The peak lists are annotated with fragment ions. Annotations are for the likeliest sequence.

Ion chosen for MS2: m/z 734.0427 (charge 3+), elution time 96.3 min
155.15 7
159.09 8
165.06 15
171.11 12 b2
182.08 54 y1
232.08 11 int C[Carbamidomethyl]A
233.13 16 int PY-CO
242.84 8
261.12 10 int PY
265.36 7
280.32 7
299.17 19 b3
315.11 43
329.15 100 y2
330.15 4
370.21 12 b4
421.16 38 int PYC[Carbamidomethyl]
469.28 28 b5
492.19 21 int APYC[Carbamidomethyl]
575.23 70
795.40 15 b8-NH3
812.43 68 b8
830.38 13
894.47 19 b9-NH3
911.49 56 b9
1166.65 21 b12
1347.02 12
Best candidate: VAQAVTNQVLAAPYC[Carbamidomethyl]ATIFY
How sure: high, 90%
Modifications: carbamidomethylation on C15
Calculated monoisotopic mass: 2199.1034 Da
Share of listed intensity explained: 72%
Bond coverage: 9 of 19
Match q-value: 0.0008
Termini: one end was not made by the enzyme
Stretches of unproven order: V1-A2, T6-Q8, L10-A12, P13-I18

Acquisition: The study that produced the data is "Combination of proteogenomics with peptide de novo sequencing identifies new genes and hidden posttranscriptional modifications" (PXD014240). The specimen is from Sordaria macrospora. Sample conditions: strain: R19027 (wild type); genotype: wild type; genome: PRJNA391581; material: mycelium; time: 7 days; medium: BMM liquid medium; method: trypsin digestion, pH 8. The enzyme used for digestion was trypsin.